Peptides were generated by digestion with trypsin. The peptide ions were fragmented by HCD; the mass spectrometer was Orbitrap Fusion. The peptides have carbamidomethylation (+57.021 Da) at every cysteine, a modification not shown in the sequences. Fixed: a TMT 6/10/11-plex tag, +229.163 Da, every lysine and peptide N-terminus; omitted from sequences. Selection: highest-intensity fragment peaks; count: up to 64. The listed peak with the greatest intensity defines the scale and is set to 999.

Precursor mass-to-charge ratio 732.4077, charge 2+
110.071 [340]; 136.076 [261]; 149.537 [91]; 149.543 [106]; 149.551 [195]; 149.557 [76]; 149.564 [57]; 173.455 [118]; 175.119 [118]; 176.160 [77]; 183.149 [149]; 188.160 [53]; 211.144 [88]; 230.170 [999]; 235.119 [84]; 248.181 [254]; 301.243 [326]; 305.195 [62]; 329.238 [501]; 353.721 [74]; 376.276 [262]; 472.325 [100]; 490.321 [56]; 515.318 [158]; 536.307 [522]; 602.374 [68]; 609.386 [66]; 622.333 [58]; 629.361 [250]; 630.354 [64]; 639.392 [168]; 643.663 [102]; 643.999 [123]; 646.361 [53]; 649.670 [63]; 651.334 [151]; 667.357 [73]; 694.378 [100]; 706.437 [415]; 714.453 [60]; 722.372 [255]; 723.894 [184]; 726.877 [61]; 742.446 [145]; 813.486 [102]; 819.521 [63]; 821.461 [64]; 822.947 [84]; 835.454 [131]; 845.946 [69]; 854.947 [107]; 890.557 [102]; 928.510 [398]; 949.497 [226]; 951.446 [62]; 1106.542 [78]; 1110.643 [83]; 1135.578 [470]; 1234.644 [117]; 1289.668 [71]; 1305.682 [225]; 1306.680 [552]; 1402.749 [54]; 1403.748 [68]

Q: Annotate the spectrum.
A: 230.170 -> whole tag, 536.307 -> y2, 329.238 -> b1, 1135.578 -> y7, 928.510 -> b6, 301.243 -> a1, 376.276 -> y1, 722.372 -> y4, 629.361 -> b3, 949.497 -> y6, 723.894 -> parent-17^2+, 515.318 -> b2, 651.334 -> y3, 742.446 -> b4, 835.454 -> y5, 813.486 -> b5, 714.453 -> a4

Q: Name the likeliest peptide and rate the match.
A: VWNLAN[Deamidated]CK
Assignment confidence: 0.99